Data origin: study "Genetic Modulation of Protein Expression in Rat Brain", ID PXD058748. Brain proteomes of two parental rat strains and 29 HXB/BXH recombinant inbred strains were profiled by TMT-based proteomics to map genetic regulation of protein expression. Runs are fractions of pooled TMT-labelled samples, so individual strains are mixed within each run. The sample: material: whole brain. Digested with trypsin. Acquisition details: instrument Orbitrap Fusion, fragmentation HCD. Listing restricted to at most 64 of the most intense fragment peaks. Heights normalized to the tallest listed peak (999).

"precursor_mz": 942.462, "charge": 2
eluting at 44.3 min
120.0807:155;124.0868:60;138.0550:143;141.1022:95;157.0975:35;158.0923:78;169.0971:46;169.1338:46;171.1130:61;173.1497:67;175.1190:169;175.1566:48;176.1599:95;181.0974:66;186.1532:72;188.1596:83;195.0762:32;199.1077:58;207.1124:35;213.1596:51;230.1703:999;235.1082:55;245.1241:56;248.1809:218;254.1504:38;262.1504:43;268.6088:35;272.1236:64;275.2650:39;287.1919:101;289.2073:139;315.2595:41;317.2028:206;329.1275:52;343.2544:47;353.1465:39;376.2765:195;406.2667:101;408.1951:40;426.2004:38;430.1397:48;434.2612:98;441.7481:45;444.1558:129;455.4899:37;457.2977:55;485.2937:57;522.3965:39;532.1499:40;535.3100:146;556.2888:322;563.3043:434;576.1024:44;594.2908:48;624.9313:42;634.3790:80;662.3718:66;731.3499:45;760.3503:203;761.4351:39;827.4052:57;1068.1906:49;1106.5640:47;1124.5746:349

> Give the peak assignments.
175.1190	y1 +R
262.1504	y2 +S
556.2888	y4 +FF
827.4052	y7 +GVD
1124.5746	y10 +PTV
317.2028	b1 +[+229.1629]-S
485.2937	b3 +PA
760.3503	b5 +C[+57.0215]D
158.0923	y1-17
245.1241	y2-17
1106.5640	y10-18
289.2073	a1
457.2977	a3
272.1236	internal GVD
329.1275	internal PAC[+57.0215]
444.1558	internal PAC[+57.0215]D
120.0807	Imm-F
230.1703	cleaved tag

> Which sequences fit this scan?
  [+229.1629]-SPAC[+57.0215]DPTVGVDFFSR (99%)